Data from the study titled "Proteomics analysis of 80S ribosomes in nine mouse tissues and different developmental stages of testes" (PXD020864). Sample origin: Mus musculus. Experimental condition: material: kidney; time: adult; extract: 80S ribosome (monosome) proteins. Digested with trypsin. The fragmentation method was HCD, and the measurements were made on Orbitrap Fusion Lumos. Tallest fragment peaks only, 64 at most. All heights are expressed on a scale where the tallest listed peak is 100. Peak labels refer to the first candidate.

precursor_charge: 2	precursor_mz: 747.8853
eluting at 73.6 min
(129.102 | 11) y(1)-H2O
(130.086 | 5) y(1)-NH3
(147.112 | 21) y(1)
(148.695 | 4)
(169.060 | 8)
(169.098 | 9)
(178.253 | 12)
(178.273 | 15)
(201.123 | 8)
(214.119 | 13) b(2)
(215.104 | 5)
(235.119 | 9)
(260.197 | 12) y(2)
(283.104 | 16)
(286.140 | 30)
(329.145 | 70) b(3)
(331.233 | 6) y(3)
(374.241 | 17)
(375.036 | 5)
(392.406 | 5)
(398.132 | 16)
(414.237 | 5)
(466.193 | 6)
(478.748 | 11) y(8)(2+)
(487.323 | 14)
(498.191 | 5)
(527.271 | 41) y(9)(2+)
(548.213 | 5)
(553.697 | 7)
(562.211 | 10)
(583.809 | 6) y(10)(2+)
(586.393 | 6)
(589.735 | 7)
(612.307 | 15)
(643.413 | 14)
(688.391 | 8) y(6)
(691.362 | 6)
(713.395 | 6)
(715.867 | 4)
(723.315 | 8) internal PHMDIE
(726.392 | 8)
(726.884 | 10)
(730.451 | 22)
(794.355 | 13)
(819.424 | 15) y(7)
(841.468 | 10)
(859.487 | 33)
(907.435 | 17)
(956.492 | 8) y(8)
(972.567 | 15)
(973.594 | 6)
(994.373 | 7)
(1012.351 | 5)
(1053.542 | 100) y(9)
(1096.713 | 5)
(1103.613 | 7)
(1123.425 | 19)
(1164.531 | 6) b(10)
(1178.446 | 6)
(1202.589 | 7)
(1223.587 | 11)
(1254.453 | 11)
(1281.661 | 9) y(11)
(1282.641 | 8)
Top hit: (+43.01)-AVDIPHMDIEALK, 85%; or something unlisted, 15%
Monoisotopic mass: 1493.7548 Da
Intensity explained: 42%
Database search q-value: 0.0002
Taxon: Mus musculus
Measured neutral mass: 1493.756 Da
Order taken from the database: A1-V2, D8-E10